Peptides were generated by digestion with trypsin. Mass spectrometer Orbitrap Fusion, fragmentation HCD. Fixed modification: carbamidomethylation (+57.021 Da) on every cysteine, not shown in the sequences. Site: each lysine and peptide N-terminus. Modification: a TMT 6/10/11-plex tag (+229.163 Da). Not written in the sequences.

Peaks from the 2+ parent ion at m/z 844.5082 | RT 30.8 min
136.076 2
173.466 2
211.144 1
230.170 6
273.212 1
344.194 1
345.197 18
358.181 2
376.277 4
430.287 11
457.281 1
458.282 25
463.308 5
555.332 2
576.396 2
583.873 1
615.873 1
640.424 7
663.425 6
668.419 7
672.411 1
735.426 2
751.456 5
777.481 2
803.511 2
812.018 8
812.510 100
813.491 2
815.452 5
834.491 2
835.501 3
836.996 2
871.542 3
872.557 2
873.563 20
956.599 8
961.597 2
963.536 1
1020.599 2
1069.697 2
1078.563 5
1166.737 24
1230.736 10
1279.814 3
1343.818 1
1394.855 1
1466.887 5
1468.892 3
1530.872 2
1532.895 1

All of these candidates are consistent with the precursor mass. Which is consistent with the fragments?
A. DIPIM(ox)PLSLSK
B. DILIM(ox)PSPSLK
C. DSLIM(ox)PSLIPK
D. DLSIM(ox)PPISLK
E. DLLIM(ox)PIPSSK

DIPIM(ox)PLSLSK, labeled A.

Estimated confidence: very strong
Fragment matches:
  812.510 parent-CH4SO++
  458.282 b2+
  1166.737 y9-CH4SO+
  873.563 y6+
  345.197 b1+
  430.287 a2+
  1230.736 y9+
  956.599 y7-CH4SO+
  668.419 b4+
  640.424 a4+
  230.170 intact tag
  663.425 y4+
  815.452 b5+
  463.308 y2+
  751.456 b5-CH4SO+
  376.277 y1+
  1279.814 y10-CH4SO+
  835.501 parent-H2O++
  576.396 y3+
  555.332 b3+
  1020.599 y7+
  358.181 PIM(ox) internal
  961.597 b7-CH4SO+
  1343.818 y10+
  615.873 y9++
  583.873 y9-CH4SO++
  672.411 y10++